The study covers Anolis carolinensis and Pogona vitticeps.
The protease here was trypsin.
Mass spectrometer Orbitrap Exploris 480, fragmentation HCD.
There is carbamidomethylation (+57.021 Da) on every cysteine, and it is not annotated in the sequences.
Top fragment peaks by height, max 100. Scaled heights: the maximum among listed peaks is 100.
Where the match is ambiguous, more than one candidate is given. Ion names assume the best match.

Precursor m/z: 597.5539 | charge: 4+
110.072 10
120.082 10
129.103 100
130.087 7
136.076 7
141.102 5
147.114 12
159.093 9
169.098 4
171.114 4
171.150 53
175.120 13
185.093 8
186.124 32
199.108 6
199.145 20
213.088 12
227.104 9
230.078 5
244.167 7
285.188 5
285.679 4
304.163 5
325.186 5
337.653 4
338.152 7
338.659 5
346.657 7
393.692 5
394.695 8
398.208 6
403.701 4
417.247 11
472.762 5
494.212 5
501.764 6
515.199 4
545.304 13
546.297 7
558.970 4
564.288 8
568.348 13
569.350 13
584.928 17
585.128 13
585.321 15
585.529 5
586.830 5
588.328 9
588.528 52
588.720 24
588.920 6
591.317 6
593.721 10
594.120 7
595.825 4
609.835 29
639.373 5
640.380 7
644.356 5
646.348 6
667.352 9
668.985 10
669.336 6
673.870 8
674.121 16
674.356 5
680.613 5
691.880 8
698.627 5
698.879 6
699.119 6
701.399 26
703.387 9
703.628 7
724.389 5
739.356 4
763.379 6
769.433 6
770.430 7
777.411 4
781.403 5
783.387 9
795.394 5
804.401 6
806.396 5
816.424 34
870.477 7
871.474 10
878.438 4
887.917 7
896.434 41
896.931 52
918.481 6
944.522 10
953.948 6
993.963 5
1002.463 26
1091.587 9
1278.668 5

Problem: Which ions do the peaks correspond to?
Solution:
- y1 +R, 175.12
- y2 +E, 304.16
- y3 +I, 417.25
- y4 +Q, 545.30
- y6 +GV, 701.40
- y7 +N[Deamidated], 816.42
- y8 +K, 944.52
- y8²⁺, 472.76
- y9 +F, 1091.59
- y9²⁺, 546.30
- y12²⁺ +CQW, 783.39
- y14²⁺ +PE, 896.43
- y15²⁺ +D, 953.95
- y16²⁺ +P, 1002.46
- y19³⁺ +VGK, 763.38
- b2 +VV, 199.15
- y14-NH3²⁺, 887.92
- y16-NH3²⁺, 993.96
- a2, 171.15
- internal GKPD, 398.21
- imm F, 120.08
- imm W, 159.09
- y14²⁺ isotope, 896.93

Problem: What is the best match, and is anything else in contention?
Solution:
#1 VVGKPDPECQWFKN[Deamidated]GVQIER, probability 0.99

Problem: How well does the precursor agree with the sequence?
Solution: Expected m/z 597.5508; deviation +5.2 ppm.

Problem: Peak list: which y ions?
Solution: y1, y2, y3, y4, y6, y7, y8, y9, y12, y14, y15, y16 and y19.

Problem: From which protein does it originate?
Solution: Titin (TTN, A0ABM5EUM0, Pogona vitticeps), residues 2047 to 2066.

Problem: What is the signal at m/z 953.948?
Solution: The peak at m/z 953.948 belongs to y15²⁺, i.e. the last 15 residues (DPECQWFKNGVQIER), charge 2+.